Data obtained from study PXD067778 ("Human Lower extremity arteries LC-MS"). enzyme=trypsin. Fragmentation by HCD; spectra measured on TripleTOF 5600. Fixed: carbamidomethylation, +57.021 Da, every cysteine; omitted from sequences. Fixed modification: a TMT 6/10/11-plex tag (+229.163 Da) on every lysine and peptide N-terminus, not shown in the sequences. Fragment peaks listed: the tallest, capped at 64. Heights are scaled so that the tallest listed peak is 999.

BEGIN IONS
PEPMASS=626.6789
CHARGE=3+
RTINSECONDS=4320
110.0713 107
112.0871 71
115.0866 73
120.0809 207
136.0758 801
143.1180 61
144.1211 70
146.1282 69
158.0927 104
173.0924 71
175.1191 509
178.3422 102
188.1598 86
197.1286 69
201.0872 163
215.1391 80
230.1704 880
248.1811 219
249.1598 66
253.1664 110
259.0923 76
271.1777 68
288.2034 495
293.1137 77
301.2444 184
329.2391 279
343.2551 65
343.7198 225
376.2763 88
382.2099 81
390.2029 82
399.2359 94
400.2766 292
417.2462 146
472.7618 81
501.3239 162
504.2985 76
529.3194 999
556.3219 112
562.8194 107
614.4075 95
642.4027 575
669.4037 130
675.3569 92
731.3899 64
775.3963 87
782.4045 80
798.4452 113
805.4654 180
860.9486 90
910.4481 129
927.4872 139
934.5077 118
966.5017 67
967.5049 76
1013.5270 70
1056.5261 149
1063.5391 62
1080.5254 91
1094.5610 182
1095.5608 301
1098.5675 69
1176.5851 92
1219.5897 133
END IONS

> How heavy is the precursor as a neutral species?
The calculation (m/z − 1.00728) × 3 returns 1877.015 Da.

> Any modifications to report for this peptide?
No reportable modification.

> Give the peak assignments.
112.0871: immonium R-NH3 | 136.0758: immonium Y | 158.0927: y1-NH3+ | 173.0924: int. AE-CO | 175.1191: y1+ | 201.0872: int. AE | 230.1704: cleaved tag | 259.0923: int. EE | 271.1777: y2-NH3+ | 288.2034: y2+ | 293.1137: int. YE | 301.2444: a1+ | 329.2391: b1+ | 343.7198: y5++ | 399.2359: y3-H2O+ | 400.2766: b2+ | 417.2462: y3+ | 472.7618: y7++ | 501.3239: a3+ | 529.3194: b3+ | 556.3219: y4-NH3+ | 614.4075: a4+ | 642.4027: b4+ | 669.4037: y5-NH3+ | 675.3569: y10++ | 731.3899: b10++ | 775.3963: y12++ | 798.4452: y6-NH3+ | 805.4654: b5+ | 927.4872: y7-NH3+ | 934.5077: b6+ | 1056.5261: y8-NH3+ | 1219.5897: y9-NH3+

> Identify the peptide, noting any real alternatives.
VAELYEEELRELR
Estimated confidence: high, 99%
Runners-up: none

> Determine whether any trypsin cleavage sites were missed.
Cleavage did not occur after R10; the total is 1.

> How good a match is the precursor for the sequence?
Theoretical m/z = 626.6772, thus error = +2.7 ppm.

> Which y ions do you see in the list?
y1, y2, y3, y5, y7, y10 and y12.